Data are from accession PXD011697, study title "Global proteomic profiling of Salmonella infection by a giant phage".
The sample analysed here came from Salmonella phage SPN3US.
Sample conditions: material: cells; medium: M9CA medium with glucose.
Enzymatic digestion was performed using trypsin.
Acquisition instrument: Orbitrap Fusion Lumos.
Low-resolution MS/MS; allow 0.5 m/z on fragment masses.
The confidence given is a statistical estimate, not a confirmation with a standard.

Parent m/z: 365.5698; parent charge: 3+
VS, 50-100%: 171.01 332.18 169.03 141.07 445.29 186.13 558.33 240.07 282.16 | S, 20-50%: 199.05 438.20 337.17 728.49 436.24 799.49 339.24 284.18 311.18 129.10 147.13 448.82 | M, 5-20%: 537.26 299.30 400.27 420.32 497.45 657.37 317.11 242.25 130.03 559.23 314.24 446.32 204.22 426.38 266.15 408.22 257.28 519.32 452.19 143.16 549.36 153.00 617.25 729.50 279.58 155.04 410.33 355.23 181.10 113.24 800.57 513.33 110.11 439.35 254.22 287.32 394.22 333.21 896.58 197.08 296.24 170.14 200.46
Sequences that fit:
1) TPPAAVLLK[Carbamidomethyl]K | 70%
Precursor neutral mass: 1093.688 Da
Annotation: 129.10: y1-H2O, 147.13: y1, 171.01: a2, 181.10: b2-H2O, 199.05: b2, 296.24: b3, 332.18: y2, 400.27: y7²⁺, 438.20: b5, 439.35: b5 iso1, 445.29: y3, 446.32: y3 iso1, 448.82: y8²⁺, 497.45: y9²⁺, 537.26: b6, 558.33: y4, 559.23: y4 iso1, 657.37: y5, 728.49: y6, 729.50: y6 iso1, 799.49: y7, 800.57: y7 iso1, 896.58: y8